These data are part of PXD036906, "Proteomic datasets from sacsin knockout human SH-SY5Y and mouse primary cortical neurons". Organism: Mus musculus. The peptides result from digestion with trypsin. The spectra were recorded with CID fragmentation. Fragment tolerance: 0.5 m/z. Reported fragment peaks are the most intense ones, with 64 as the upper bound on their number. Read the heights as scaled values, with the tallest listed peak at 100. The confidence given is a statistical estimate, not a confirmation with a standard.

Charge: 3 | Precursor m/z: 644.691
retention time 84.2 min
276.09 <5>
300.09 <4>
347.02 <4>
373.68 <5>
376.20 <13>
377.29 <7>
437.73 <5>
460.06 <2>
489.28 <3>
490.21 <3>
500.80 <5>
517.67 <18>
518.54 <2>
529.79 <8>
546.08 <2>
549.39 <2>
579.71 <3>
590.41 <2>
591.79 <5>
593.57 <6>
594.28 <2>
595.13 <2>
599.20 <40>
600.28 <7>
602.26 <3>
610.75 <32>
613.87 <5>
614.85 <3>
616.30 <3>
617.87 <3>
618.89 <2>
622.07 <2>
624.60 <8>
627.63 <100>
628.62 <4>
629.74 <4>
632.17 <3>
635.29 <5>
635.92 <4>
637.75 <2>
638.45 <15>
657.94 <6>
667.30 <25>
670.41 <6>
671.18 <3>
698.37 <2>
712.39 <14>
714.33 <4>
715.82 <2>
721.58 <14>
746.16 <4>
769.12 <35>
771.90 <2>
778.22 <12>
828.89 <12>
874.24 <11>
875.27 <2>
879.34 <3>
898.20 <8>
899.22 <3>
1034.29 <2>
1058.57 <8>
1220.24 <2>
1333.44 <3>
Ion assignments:
276.09,y2
712.39,y6
898.20,y8
1058.57,y9
529.79,y9 2+
593.57,y10 2+
746.16,b4
874.24,b5
1034.29,b6
517.67,b6 2+
546.08,b7 2+
610.75,b8 2+
715.82,b10 2+
828.89,b12 2+
879.34,b13 2+
599.20,y5 or b3
667.30,y11 2+ or b9 2+
638.45,precursor-H2O 3+
875.27,b5 13C
899.22,y8 13C
Proposed peptides:
1. [TMT6plex]-LQQFQC[Carbamidomethyl]GELPLLTR: 0.99
Monoisotopic mass: 1931.0502 Da
Intensity explained: 41%
Bond coverage: 8 of 13
Source protein: CST complex subunit CTC1 (Ctc1, Q5SUQ9)
Observed mass: 1931.051 Da
Residues the ladder does not order: L1-F4, L9-P10